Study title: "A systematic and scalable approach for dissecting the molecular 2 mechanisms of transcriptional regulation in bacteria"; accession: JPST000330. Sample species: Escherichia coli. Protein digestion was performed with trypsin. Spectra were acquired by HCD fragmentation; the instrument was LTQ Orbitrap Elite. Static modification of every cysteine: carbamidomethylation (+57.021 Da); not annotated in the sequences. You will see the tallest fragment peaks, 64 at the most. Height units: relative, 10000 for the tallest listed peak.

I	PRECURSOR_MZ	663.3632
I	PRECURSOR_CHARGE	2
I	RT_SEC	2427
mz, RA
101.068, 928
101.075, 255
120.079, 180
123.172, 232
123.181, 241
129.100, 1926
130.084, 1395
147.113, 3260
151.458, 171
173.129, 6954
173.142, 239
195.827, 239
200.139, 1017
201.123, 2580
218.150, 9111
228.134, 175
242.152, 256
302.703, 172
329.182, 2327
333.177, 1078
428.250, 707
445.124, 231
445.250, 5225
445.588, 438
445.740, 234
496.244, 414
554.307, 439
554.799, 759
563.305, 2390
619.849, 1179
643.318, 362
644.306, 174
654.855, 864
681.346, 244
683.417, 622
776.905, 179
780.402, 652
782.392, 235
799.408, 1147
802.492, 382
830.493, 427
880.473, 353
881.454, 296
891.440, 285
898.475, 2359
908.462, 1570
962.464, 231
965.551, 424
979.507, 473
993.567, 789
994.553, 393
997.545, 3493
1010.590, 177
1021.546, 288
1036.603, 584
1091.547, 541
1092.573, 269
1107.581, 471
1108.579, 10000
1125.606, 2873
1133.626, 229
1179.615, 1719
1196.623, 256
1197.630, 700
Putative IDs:
1. SLQVVRFYDAK: 0.99
PTMs: none
Theoretical neutral mass: 1324.7139 Da
Mass error: -1.6 ppm
Share of listed intensity explained: 80%
Protein match: Protein CreA (creA, P0AE93)
Measured neutral mass: 1324.712 Da
Explained peaks: immonium Q at 101.068, immonium F at 120.079, y1-H2O at 129.100, y1-NH3 at 130.084, y1 at 147.113, a2 at 173.129, y2-H2O at 200.139, b2 at 201.123, y2 at 218.150, internal-QV at 228.134, internal-LQ at 242.152, b3 at 329.182, y3 at 333.177, b4 at 428.250, y4 at 496.244, y9-H2O++ at 554.307, b9++ at 554.799, y9++ at 563.305, y10++ at 619.849, y5 at 643.318, precursor-NH3++ at 654.855, b6 at 683.417, y6-NH3 at 782.392, y6 at 799.408, a7 at 802.492, b7 at 830.493, y7-H2O at 880.473, y7-NH3 at 881.454, y7 at 898.475, y8 at 997.545, b9-NH3 at 1091.547, y9-H2O at 1107.581, b9 at 1108.579, y9 at 1125.606, b10 at 1179.615